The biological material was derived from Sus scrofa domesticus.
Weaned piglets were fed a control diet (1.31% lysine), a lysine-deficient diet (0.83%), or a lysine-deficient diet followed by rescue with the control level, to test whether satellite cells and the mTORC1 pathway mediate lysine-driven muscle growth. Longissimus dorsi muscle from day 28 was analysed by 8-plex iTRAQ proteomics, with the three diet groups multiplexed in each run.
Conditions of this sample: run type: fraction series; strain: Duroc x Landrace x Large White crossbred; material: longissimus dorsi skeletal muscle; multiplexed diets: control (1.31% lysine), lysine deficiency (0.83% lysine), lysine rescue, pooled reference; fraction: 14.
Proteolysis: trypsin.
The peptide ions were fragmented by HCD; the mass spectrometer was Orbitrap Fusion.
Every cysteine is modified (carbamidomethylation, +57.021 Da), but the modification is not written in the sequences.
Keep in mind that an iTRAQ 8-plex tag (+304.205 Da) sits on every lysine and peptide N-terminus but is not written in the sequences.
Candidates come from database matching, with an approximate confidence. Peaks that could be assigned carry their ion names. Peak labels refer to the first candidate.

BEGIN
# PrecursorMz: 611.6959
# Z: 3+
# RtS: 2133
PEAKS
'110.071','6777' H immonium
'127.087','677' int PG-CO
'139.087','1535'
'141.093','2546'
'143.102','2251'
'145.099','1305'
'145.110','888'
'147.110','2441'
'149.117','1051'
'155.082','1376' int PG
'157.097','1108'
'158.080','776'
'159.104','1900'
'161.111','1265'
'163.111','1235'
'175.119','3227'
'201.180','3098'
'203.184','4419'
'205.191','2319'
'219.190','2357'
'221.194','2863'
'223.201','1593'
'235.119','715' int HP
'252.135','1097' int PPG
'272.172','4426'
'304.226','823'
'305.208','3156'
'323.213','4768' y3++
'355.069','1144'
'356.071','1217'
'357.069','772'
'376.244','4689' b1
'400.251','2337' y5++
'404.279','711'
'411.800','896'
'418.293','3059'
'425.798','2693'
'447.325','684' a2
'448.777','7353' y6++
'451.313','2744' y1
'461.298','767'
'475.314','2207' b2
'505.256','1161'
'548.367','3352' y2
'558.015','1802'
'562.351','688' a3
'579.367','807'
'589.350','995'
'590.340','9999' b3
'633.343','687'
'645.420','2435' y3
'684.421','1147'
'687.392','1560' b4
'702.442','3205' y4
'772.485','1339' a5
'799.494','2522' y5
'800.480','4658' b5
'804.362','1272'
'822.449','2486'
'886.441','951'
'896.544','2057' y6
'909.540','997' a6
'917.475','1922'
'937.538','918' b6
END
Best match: AVDPLHPPGPPK [0.99]
PTMs: only the fixed ones; Molecular formula: C71[13C]14H137N21[15N]2O21; Calculated monoisotopic mass: 1832.0770 Da; Intensity explained: 49%; Backbone bonds with an ion: 11 of 11; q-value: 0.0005; Measured neutral mass: 1832.066 Da